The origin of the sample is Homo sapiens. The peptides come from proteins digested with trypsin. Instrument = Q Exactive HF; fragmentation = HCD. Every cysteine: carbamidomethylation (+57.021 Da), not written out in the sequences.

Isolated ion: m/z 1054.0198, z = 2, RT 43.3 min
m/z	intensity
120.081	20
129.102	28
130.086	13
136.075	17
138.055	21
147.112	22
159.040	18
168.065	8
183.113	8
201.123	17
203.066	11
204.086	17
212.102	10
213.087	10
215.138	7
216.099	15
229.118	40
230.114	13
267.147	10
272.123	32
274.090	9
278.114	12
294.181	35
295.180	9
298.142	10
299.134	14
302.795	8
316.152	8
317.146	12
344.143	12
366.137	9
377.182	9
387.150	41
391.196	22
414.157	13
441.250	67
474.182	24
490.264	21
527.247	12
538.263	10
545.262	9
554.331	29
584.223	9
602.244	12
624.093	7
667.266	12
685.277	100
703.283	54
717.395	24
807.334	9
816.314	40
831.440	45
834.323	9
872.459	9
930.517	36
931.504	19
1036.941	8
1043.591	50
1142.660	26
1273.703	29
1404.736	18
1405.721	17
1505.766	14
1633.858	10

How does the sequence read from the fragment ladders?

The neutral mass of the precursor (m/z 1054.0198, 2+) is 2106.025 Da.

In the y series, reading runs from the C-terminus and begins at water plus a proton (19.018):
y1 147.112: +128.094 = K
y2 294.181: +147.069 = F
y3 441.250: +147.069 = F
y4 554.331: +113.081 = L/I
y5 717.395: +163.064 = Y
y6 831.440: +114.045 = N
y7 930.517: +99.077 = V
y8 1043.591: +113.074 = L/I
y9 1142.660: +99.069 = V
y10 1273.703: +131.043 = M
y11 1404.736: +131.033 = M
y13 1633.858: +229.122 = a mass that would fit Q + T
MH+ minus the last y ion: 473.17 = an unresolved gap

b ions in order from the N-terminus, measured from a proton (1.007):
b1 159.040: +158.033 = D with the terminal +43.01
b2 272.123: +113.083 = L/I
b3 387.150: +115.027 = D
b4 474.182: +87.032 = S
b5 602.244: +128.062 = Q
b6 703.283: +101.039 = T
b7 834.323: +131.040 = M

(carb)-DLDSQTMMVLVNYIFFK, calculated mass 2106.017 Da, is the peptide that was matched. The ladders do not distinguish L from I.

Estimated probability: 90%
Labelled peaks: 120.081: imm F | 129.102: y(1)-H2O | 130.086: y(1)-NH3 | 136.075: imm Y | 147.112: y(1) | 159.040: b(1) | 201.123: internal LD-CO | 203.066: internal DS | 212.102: internal QT-H2O | 216.099: internal SQ | 229.118: internal LD | 230.114: internal QT | 272.123: b(2) | 278.114: internal NY | 294.181: y(2) | 299.134: internal SQT-H2O | 316.152: internal LDS | 317.146: internal SQT | 377.182: internal VNY | 387.150: b(3) | 391.196: internal NYI | 441.250: y(3) | 474.182: b(4) | 490.264: internal LVNY | 538.263: internal NYIF | 554.331: y(4) | 584.223: b(5)-H2O | 602.244: b(5) | 685.277: b(6)-H2O | 703.283: b(6) | 717.395: y(5) | 816.314: b(7)-H2O | 831.440: y(6) | 834.323: b(7) | 930.517: y(7) | 1043.591: y(8) | 1142.660: y(9) | 1273.703: y(10) | 1404.736: y(11) | 1633.858: y(13)